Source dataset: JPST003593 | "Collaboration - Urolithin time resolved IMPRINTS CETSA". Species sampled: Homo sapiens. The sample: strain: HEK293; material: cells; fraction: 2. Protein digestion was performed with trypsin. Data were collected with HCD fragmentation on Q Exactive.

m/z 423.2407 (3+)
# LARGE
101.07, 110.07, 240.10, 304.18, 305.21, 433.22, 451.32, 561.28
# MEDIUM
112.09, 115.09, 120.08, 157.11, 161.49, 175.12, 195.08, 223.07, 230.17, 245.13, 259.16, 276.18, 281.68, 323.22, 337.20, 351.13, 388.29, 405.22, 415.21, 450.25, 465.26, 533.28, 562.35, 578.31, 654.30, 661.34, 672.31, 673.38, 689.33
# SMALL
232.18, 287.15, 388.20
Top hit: RFEQQQK(+304.21)
Match confidence: 99%
Also possible: nothing close
Elemental formula: C49[13C]7H91N15[15N]2O16 | Monoisotopic mass: 1266.7005 Da | Matched intensity: 61% | From protein: Synergin gamma (SYNRG, Q9UMZ2) | Organism: Homo sapiens
Fragment matches: 101.07 imm Q, 112.09 imm R-NH3, 120.08 imm F, 276.18 a2, 281.68 y2-NH3++, 287.15 b2-NH3, 304.18 b2, 305.21 cleaved tag, 405.22 a3, 415.21 b3-H2O, 433.22 b3, 451.32 y1, 533.28 a4, 561.28 b4, 562.35 y2-NH3, 661.34 a5, 672.31 b5-NH3, 689.33 b5